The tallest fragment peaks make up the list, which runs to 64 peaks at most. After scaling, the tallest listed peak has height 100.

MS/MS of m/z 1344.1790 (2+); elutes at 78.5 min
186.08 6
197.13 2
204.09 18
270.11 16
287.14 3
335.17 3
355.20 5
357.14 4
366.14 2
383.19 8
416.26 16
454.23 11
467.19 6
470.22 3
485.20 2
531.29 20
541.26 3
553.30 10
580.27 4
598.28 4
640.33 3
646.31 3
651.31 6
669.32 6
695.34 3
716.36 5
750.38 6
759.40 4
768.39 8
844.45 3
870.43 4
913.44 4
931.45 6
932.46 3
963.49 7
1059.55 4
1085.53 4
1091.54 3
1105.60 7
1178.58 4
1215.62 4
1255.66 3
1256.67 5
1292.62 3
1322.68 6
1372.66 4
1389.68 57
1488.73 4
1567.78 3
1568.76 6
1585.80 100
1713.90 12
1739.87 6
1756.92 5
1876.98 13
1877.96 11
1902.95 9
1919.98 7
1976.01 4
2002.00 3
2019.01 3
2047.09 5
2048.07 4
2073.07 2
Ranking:
1. GASPGDIAVYK(+43.01)PVPNSQGFLDDLQR (90%)
Error: +3.1 ppm
Bonds covered: 16 of 24
Species: Dreissena polymorpha
Matched peaks: internal-PV at 197.13 | internal-PGD at 270.11 | internal-YK(+43.01) at 335.17 | internal-SPGD at 357.14 | internal-PGDI at 383.19 | y3 at 416.26 | internal-PGDIA at 454.23 | b6-H2O at 467.19 | b6 at 485.20 | y4 at 531.29 | b7-H2O at 580.27 | b7 at 598.28 | y5 at 646.31 | b8-H2O at 651.31 | b8 at 669.32 | y12^2+ at 695.34 | b9-H2O at 750.38 | y6 at 759.40 | b9 at 768.39 | y15-NH3^2+ at 870.43 | b10-H2O at 913.44 | b10 at 931.45 | y8 at 963.49 | b11-NH3 at 1085.53 | y9 at 1091.54 | y10 at 1178.58 | y11 at 1292.62 | y12-NH3 at 1372.66 | y12 at 1389.68 | y13 at 1488.73 | y14-H2O at 1567.78 | y14-NH3 at 1568.76 | y14 at 1585.80 | y15-NH3 at 1739.87 | y15 at 1756.92 | y16-NH3 at 1902.95 | y16 at 1919.98 | y17-NH3 at 2002.00 | y17 at 2019.01 | y18-NH3 at 2073.07

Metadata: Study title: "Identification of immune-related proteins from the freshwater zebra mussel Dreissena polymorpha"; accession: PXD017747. The sample under study is from Dreissena polymorpha. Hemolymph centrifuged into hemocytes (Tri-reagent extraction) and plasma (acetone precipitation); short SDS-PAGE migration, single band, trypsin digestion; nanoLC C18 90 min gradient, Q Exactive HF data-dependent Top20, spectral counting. Proteins were digested with trypsin. These spectra were measured on Q Exactive HF.